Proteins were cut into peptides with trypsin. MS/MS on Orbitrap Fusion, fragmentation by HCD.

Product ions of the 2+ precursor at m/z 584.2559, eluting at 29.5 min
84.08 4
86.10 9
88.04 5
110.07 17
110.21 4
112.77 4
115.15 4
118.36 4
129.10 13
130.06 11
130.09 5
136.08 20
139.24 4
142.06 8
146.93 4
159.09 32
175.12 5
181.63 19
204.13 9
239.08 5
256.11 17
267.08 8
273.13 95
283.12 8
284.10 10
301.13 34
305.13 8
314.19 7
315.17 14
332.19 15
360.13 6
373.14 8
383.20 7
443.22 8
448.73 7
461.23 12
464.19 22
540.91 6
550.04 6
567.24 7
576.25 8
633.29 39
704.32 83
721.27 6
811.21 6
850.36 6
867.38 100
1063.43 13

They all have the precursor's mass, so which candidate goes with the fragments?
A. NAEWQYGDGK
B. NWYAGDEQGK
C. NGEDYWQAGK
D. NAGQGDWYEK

B.

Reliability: 99%
Identified fragments: {"84.08": "imm. K-NH3", "88.04": "imm. D", "129.10": "y1-H2O", "130.09": "y1-NH3", "136.08": "imm. Y", "159.09": "imm. W", "204.13": "y2", "273.13": "a2", "283.12": "b2-H2O", "284.10": "b2-NH3", "301.13": "b2", "315.17": "y3-NH3", "332.19": "y3", "373.14": "DEQ internal", "443.22": "y4-H2O", "461.23": "y4", "464.19": "b3", "633.29": "y6", "704.32": "y7", "850.36": "y8-NH3", "867.38": "y8"}